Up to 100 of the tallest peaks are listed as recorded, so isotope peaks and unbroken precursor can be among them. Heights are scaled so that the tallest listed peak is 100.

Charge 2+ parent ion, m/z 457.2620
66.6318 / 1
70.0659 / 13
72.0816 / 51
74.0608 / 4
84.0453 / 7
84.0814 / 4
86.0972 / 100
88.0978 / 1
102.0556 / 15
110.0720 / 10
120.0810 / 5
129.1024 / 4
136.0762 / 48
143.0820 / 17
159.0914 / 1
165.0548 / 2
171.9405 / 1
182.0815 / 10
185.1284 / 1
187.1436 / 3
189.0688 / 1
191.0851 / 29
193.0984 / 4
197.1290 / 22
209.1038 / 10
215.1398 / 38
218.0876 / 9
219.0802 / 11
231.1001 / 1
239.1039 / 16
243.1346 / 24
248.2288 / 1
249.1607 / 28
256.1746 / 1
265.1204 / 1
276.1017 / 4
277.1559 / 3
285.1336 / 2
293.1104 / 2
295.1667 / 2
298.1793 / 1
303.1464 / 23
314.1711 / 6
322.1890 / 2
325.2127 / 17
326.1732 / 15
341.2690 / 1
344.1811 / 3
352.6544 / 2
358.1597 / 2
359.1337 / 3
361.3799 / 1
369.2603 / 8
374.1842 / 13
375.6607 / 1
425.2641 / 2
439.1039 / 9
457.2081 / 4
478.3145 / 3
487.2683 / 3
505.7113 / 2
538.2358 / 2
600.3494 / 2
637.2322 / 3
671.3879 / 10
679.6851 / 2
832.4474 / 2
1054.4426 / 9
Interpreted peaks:
m/z 303.1464: y2
m/z 374.1842: y3
m/z 487.2683: y4
m/z 600.3494: y5
m/z 671.3879: y6
m/z 243.1346: b2
m/z 314.1711: b3
m/z 285.1336: y2-H2O
m/z 215.1398: a2
m/z 322.1890: internal IAH
m/z 84.0453: immonium E-H2O
m/z 86.0972: immonium L/I
m/z 102.0556: immonium E
m/z 110.0720: immonium H
m/z 120.0810: immonium F
Matches:
#1 LEALIAHF 99%
Theoretical neutral mass: 912.5069 Da
Precursor error: +2.8 ppm
Explained intensity: 39%
Bonds covered: 5 of 7
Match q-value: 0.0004
Protein's organism: Homo sapiens
Measured neutral mass: 912.509 Da

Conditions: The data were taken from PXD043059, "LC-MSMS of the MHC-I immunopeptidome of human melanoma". Derived from Homo sapiens. Experimental condition: extract: MHC class I immunoprecipitated peptides. Take into account that no protease digestion was applied to these peptides. Mass spectrometer used: orbitrap.